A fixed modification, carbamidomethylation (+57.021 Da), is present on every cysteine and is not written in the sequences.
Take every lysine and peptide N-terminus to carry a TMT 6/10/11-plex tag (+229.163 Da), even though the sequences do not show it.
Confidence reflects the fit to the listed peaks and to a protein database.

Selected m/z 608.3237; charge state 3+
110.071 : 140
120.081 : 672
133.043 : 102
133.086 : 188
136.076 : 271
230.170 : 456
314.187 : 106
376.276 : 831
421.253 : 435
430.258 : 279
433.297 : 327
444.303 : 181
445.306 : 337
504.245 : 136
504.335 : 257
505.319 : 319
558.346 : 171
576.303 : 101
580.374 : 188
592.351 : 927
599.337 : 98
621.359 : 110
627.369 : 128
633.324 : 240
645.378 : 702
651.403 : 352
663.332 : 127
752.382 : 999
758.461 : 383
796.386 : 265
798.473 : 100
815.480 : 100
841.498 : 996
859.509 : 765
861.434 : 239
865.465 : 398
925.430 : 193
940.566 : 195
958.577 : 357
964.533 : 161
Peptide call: SVCGYQTFFAGK
Match confidence: confident
Competing matches: none
Chemical formula: C78[13C]8H129N17[15N]2O22S
Error: +0.2 ppm
Species: Felis catus
Precursor neutral mass: 1821.949 Da
Order taken from the database: S1-C3, Q6-T7
Peaks accounted for: {"y1": 376.276, "y2": 433.297, "y3": 504.335, "y4": 651.403, "y5": 798.473, "b3": 576.303, "b4": 633.324, "b5": 796.386, "imm(F)": 120.081, "imm(C(cam))": 133.043, "imm(Y)": 136.076, "intact tag": 230.170}

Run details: This sample is of Felis catus origin. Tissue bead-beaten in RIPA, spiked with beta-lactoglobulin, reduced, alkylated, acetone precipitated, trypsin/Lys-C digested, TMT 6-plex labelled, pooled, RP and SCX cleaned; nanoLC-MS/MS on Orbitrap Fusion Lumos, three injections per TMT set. Digestion was done with trypsin. Spectra were acquired on Orbitrap Fusion Lumos.